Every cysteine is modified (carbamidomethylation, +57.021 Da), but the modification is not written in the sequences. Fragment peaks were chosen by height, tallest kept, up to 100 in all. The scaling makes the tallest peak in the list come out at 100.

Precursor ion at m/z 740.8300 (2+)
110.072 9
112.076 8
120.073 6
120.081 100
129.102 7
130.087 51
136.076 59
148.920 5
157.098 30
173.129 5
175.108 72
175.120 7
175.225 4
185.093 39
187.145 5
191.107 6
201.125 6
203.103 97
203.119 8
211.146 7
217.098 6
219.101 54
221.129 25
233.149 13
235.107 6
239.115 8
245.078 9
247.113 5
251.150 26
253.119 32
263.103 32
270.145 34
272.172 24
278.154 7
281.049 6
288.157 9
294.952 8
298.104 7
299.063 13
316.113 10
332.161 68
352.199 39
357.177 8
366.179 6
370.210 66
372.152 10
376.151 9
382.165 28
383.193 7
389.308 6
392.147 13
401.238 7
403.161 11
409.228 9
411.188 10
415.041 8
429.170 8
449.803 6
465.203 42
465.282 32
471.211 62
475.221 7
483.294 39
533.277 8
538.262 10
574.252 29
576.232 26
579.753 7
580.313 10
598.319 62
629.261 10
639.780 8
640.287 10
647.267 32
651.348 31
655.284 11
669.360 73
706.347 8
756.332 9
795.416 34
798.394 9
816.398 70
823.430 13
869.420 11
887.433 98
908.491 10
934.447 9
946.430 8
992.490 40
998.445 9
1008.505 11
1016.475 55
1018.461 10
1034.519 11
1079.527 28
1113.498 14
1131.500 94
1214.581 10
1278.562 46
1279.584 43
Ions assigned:
ion	m/z
H immonium	110.07
F immonium	120.08
a2	175.11
b2-H2O	185.09
b2	203.10
y2	233.15
int(FD-CO)	235.11
int(HT)	239.12
int(DE)	245.08
int(LH)	251.15
int(FD)	263.10
int(DEA-H2O)	298.10
int(DEA)	316.11
b3-H2O	332.16
y3-H2O	352.20
int(DLH)	366.18
y3	370.21
int(FDE)	392.15
b4	465.20
y4-H2O	465.28
y4	483.29
b5-H2O	576.23
y5-H2O	580.31
y5	598.32
y11^2	639.78
y11^2+i	640.29
b6-H2O	647.27
y6-H2O	651.35
y6	669.36
y7-H2O	798.39
y7	816.40
y8-CH4SO	823.43
y8-H2O	869.42
y8	887.43
y9-H2O	998.45
y9	1016.48
y10-H2O	1113.50
y10	1131.50
y11	1278.56
Proposed peptide: TTFDEAM(+15.99)ADLHTL, probability 90%
Molecular formula: C63H97N15O24S
Precursor error: -6.6 ppm
Share of listed intensity explained: 60%
Bond coverage: 10 of 12
Protein match: 14-3-3 protein sigma (SFN, P31947)
Protein positions: 196-208
Species: Homo sapiens
Neutral mass: 1479.645 Da

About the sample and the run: The sample material stems from Homo sapiens. Method used for fragmentation: HCD.